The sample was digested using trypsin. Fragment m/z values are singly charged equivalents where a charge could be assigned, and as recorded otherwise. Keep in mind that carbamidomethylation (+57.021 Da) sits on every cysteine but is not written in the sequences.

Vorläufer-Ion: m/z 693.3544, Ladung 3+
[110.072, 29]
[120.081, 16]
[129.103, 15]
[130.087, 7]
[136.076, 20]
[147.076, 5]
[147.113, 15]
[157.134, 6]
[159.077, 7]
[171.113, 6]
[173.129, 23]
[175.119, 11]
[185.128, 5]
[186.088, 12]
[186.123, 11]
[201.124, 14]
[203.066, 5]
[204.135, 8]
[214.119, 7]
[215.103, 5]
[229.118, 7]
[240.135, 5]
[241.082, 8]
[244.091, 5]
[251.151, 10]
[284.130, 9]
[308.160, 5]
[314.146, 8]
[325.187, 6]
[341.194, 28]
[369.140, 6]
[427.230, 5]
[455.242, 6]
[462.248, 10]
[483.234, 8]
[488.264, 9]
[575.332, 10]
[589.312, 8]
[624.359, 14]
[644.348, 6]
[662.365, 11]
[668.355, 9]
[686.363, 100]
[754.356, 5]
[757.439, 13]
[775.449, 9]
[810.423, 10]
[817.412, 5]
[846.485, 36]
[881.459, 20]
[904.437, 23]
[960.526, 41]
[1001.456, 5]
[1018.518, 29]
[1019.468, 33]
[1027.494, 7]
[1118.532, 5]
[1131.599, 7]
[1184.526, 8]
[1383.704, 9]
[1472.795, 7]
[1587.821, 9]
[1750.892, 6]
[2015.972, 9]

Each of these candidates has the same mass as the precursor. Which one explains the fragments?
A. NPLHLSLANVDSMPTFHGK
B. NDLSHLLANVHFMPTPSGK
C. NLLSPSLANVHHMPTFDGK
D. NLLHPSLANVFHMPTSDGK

Final answer: A, NPLHLSLANVDSMPTFHGK.

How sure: confident, 99%
Labelled peaks: y(6) (686.363) | b(9) (960.526) | b(8) (846.485) | y(9) (1019.468) | immonium H (110.072) | y(3) (341.194) | y(8) (904.437) | int LS-CO (173.129) | immonium F (120.081) | y(1)-H2O (129.103) | y(1) (147.113) | int LS (201.124) | b(7)-H2O (757.439) | int AN (186.088) | y(2)-H2O (186.123) | b(6) (662.365) | int LH (251.151) | b(4) (462.248) | b(5) (575.332) | y(6)-H2O (668.355) | b(7) (775.449) | y(4) (488.264) | int PTFH (483.234) | y(2) (204.135) | y(5) (589.312) | y(1)-NH3 (130.087) | int NV (214.119) | b(6)-H2O (644.348) | int LA-CO (157.134) | b(3) (325.187) | int LA (185.128) | y(10) (1118.532) | y(7) (817.412) | y(9)-H2O (1001.456) | int DS (203.066) | b(3)-NH3 (308.160) | int VD (215.103)